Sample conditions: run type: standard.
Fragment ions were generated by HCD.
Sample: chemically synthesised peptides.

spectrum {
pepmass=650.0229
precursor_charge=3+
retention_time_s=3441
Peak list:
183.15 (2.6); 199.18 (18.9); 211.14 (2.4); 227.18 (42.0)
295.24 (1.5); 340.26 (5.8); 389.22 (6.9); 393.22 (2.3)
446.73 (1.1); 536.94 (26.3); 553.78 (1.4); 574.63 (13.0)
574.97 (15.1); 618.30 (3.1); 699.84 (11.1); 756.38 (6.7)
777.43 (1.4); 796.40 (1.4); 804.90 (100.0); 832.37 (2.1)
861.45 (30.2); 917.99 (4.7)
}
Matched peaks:
183.15 internal LP-CO
199.18 a2
211.14 internal LP
227.18 b2
340.26 b3
389.22 y6++
393.22 y3
446.73 y7++
536.94 y13+++
553.78 y9++
574.63 y14+++
574.97 y14+++ isotope
618.30 y10++
699.84 y11++
756.38 y12++
777.43 y6
796.40 y13-NH3++
804.90 y13++
861.45 y14++
917.99 y15++
Assignment: ILLPLYEVDDLRDAFR - almost certain, 99%
Calculated monoisotopic mass: 1947.0466 Da
Explained intensity: 99%
Neutral mass: 1947.047 Da